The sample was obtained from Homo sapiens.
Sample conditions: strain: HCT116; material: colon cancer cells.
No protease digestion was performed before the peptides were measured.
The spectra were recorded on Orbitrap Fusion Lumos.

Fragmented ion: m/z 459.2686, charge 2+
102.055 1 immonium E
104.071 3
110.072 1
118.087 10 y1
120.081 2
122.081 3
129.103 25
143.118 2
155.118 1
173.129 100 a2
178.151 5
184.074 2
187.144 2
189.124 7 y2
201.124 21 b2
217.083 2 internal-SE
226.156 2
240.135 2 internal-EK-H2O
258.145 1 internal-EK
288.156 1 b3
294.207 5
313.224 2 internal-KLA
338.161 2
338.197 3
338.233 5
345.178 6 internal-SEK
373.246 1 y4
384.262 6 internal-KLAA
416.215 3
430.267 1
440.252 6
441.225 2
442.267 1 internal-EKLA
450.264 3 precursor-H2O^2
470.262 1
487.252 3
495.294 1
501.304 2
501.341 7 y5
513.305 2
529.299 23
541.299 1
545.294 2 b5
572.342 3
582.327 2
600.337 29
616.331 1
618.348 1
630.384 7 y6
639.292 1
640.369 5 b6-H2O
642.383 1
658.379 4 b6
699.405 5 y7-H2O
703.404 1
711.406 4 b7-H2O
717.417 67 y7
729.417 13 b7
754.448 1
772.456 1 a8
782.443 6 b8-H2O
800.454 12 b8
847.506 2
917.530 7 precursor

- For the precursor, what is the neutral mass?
  The expression (m/z − 1.00728) × 2 evaluates to 916.523 Da.

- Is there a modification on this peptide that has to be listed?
  No modification to report.

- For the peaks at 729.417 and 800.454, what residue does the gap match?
  A difference of 71.037 is observed; it matches alanine (A), residue mass 71.037.

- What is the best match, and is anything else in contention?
  1. SLSEKLAAV | high

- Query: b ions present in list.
  b2, b3, b5, b6, b7 and b8.

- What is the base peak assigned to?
  Identity of m/z 173.129: a2 - the first 2 residues (SL), charge 1+, minus CO.